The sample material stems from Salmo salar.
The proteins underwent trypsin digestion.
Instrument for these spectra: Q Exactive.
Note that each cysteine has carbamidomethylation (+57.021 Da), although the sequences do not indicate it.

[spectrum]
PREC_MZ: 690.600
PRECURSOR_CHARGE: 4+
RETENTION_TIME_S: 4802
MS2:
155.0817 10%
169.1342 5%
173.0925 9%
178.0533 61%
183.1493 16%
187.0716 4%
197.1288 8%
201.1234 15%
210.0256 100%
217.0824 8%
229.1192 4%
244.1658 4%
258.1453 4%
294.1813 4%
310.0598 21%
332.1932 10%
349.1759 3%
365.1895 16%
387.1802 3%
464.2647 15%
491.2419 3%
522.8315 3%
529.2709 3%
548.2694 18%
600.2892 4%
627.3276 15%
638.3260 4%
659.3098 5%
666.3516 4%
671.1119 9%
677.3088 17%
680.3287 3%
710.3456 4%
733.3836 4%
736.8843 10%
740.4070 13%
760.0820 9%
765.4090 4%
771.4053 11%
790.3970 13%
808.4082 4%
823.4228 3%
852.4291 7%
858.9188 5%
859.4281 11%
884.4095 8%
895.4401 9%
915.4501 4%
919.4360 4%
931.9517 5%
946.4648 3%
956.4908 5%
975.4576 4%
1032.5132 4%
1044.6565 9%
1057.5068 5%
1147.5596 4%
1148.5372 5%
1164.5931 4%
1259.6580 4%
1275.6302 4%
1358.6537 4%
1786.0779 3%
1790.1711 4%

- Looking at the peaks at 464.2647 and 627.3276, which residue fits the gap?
  Delta = 163.0629; match: tyrosine (Y) (residue mass 163.0633).

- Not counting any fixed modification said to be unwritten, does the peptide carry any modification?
  No modifications to list.

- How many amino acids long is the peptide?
  Its length is 25 residues.

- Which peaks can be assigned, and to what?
  y2-17	258.1453
y3	332.1932
b3	365.1895
y7-17^2	387.1802
b4	464.2647
b9^2	529.2709
y5	548.2694
b5	627.3276
y11^2	638.3260
y6-18	659.3098
y6	677.3088
b6	740.4070
y7	790.3970
y15^2	808.4082
y8	919.4360
b8	956.4908
y9	1032.5132
y10	1147.5596
y11	1275.6302

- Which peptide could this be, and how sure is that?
  NLHVYLTDTSGSPVKDIEIESEGQK
Conf.: confident, 99%

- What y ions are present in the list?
  y3, y5, y6, y7, y8, y9, y10, y11 and y15.

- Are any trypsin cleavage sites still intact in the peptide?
  The chain stayed uncut after K15, which makes 1.